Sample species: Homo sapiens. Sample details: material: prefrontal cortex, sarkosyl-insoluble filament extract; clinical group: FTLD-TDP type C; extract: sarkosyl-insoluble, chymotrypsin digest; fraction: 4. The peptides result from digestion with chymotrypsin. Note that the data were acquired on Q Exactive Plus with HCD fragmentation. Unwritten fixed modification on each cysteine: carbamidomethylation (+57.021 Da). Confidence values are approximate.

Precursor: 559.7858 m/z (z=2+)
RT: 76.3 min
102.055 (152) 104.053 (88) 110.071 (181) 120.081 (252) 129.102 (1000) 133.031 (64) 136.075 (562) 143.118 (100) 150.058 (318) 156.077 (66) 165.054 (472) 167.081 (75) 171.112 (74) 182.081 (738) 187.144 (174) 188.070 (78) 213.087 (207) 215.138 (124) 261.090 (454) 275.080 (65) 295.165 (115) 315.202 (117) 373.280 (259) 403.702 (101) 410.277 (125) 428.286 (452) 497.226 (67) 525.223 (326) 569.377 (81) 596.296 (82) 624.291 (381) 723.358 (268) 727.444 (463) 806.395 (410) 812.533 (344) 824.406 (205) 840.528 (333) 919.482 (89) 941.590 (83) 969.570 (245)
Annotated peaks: 182.081: y1, 295.165: y2, 275.080: b2, 525.223: b4, 624.291: b5, 723.358: b6, 824.406: b7, 806.395: b7-H2O, 403.702: b7-H2O++, 919.482: b8-H2O, 497.226: a4, 596.296: a5, 110.071: immonium H, 136.075: immonium Y
Match: NCLHVVTLY 99%
Modifications: only the fixed ones; Elemental formula: C50H79N13O14S; Calculated monoisotopic mass: 1117.5590 Da; Protein: Glycogen phosphorylase, brain form (PYGB, P11216); Location: 580-588; Species: Homo sapiens; Neutral mass: 1117.557 Da; Order not shown by the fragments: N1-C2, L3-H4